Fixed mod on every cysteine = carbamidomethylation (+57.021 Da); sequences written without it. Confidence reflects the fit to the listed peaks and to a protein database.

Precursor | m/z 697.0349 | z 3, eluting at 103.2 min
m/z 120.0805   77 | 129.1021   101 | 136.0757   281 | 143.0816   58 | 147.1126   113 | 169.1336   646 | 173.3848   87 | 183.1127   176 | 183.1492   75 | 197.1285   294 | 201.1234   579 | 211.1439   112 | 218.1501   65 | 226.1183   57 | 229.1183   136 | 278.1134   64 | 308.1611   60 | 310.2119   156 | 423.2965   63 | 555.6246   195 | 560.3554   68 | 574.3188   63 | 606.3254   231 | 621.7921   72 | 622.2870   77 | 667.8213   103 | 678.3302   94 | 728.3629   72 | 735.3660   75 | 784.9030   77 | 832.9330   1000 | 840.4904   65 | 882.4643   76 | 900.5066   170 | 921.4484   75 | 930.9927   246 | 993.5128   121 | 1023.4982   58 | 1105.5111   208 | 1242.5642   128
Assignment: EVPVPLVLHGGSGTGDENLAK
Reliability: 0.90
Next best: none
Modifications: none; Error: -1.1 ppm; Share of listed intensity explained: 68%; Cleavages seen: 9 of 20; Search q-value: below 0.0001
Peak identities: 129.10 is y1-H2O, 147.11 is y1, 169.13 is int VP-CO, 183.15 is int PL-CO, 197.13 is int VP, 201.12 is a2, 211.14 is int PL, 218.15 is y2, 229.12 is b2, 308.16 is b3-H2O, 310.21 is int VPL, 423.30 is int PLVL, 560.36 is int PLVLH, 574.32 is y5, 621.79 is y13^2+, 678.33 is y14^2+, 728.36 is y7-H2O, 832.93 is y17^2+, 882.46 is y18^2+, 930.99 is y19^2+, 1105.51 is y12, 1242.56 is y13

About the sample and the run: Fecal microbes isolated by differential centrifugation; triflic acid protein extraction, reduction, alkylation, trypsin digestion (or FP-probe streptavidin enrichment); C18 desalting; 4 h nano C18 gradient; Orbitrap Fusion DDA, MS1 120K, MS2 30K. The protease here was trypsin. Instrument: Orbitrap Fusion (fragmentation by HCD).